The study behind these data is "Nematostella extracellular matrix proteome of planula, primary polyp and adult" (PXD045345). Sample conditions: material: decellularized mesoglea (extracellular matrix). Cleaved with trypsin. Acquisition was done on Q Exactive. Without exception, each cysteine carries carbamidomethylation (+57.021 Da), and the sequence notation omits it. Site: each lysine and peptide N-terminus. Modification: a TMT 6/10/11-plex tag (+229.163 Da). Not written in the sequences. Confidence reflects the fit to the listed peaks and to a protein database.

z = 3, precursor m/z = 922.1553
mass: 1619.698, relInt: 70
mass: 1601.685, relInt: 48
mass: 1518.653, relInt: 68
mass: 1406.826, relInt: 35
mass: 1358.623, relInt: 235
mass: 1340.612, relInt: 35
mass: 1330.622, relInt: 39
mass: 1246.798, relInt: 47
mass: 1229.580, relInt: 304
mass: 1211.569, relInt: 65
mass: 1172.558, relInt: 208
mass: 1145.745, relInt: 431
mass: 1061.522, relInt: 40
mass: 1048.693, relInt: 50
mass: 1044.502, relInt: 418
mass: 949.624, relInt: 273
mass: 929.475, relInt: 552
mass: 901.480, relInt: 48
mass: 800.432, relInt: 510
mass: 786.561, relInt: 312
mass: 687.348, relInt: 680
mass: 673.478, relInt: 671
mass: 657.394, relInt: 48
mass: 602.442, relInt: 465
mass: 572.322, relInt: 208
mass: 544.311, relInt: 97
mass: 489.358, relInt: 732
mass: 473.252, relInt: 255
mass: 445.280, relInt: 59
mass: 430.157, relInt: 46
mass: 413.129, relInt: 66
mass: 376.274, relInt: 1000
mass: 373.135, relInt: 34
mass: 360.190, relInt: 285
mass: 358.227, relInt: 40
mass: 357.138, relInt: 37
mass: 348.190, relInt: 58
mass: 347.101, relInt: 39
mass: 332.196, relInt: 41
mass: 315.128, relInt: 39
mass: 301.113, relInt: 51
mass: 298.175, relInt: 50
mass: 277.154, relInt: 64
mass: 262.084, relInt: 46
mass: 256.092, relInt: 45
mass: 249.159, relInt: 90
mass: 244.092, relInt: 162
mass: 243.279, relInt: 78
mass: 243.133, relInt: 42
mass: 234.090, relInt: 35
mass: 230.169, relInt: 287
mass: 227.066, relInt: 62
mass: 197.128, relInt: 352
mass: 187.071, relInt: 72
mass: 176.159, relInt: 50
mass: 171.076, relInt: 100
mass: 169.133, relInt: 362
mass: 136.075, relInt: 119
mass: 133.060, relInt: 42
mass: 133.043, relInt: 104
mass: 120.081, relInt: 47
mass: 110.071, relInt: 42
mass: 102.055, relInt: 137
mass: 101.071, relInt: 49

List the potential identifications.
GADVDLEDQGECTPVYIALLK
Certainty: confident
Other possibilities: none found

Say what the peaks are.
101.071: immonium Q
102.055: immonium E
133.043: immonium C(cam)
136.075: immonium Y
169.133: int(PV-CO)
187.071: int(AD)
197.128: int(PV)
230.169: tag ion
234.090: int(CT-CO)
243.133: int(LE)
244.092: int(DQ)
249.159: int(YI-CO)
262.084: int(CT)
277.154: int(YI)
298.175: int(TPV)
301.113: int(DQG)
315.128: int(QGE)
347.101: int(GEC)
348.190: int(YIA)
358.227: b2
360.190: int(PVY)
373.135: int(EDQ)
376.274: y1
430.157: int(EDQG)
473.252: b3
489.358: y2
544.311: int(PVYIA)
572.322: b4
602.442: y3
657.394: int(PVYIAL)
673.478: y4
687.348: b5
786.561: y5
800.432: b6
901.480: a7
929.475: b7
949.624: y6
1044.502: b8
1048.693: y7
1145.745: y8
1172.558: b9
1211.569: b10-H2O
1229.580: b10
1246.798: y9
1330.622: a11
1340.612: b11-H2O
1358.623: b11
1406.826: y10
1518.653: b12
1601.685: b13-H2O
1619.698: b13

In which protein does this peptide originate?
Myotrophin (NEMVEDRAFT_v1g242297, A7S233), residues 57 to 77.

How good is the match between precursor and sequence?
Theory gives m/z 922.1542; the error is then +1.2 ppm.